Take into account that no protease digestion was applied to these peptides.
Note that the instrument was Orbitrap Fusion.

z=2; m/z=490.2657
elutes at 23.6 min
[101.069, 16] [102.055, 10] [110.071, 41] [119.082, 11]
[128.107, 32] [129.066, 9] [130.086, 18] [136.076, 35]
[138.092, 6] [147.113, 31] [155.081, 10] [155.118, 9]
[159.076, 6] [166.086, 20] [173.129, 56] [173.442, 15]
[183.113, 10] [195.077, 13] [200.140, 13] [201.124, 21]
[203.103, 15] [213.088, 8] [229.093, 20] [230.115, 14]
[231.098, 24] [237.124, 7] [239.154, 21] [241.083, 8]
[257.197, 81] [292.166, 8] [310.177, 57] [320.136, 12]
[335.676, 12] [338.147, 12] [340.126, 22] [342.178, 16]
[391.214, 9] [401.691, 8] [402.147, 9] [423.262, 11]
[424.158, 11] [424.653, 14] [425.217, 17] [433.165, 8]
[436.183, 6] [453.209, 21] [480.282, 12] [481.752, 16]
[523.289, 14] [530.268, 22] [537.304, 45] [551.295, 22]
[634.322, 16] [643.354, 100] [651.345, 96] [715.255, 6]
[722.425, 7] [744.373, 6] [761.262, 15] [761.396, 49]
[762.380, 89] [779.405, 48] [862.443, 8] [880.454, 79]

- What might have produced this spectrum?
  1. VTQNGGLYK (confident)

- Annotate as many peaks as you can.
  147.113 y1 +K, 310.177 y2 +Y, 423.262 y3 +L, 480.282 y4 +G, 537.304 y5 +G, 651.345 y6 +N, 779.405 y7 +Q, 880.454 y8 +T, 201.124 b2 +VT, 130.086 y1-NH3, 292.166 y2-H2O, 634.322 y6-NH3, 762.380 y7-NH3, 862.443 y8-H2O, 183.113 b2-H2O, 425.217 b4-H2O, 173.129 a2, 481.752 precursor-NH3++, 229.093 internal NGG, 230.115 internal TQ, 342.178 internal NGGL, 136.076 immonium Y

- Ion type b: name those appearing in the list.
  b2.

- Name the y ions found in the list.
  y1, y2, y3, y4, y5, y6, y7 and y8.

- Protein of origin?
  Serine palmitoyltransferase 2 (SPTLC2, O15270), residues 48 to 56.